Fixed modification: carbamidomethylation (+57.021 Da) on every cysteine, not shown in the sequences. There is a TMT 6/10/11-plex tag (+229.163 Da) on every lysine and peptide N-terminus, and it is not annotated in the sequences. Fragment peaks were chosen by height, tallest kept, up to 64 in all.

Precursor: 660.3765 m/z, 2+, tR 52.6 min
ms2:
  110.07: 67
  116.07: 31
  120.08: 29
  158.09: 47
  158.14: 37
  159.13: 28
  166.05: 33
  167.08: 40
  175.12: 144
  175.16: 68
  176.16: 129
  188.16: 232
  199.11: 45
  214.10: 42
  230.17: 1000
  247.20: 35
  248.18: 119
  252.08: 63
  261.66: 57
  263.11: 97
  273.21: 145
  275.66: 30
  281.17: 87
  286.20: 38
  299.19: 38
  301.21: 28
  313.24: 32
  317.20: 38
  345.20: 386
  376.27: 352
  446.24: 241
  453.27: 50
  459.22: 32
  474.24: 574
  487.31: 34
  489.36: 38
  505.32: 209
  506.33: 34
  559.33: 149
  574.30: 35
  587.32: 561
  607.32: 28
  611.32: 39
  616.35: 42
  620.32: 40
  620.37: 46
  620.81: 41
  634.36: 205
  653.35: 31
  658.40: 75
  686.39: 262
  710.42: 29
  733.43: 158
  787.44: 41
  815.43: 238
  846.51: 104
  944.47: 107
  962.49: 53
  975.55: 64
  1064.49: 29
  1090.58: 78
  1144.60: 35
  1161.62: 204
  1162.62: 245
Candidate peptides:
  DELDELK [favoured]
Matched peaks:
230.17: intact tag
317.20: a1
345.20: b1
376.27: y1
446.24: a2
474.24: b2
489.36: y2
559.33: a3
587.32: b3
733.43: y4
846.51: y5
944.47: b6
975.55: y6

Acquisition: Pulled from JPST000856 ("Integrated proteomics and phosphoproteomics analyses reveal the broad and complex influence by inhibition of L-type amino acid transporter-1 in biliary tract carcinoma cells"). The sample derives from Homo sapiens. The sample: strain: KKU-213; material: biliary tract cancer cells; extract: IMAC phosphopeptide enrichment. Enzymatic digestion was performed using trypsin. The data come from Q Exactive.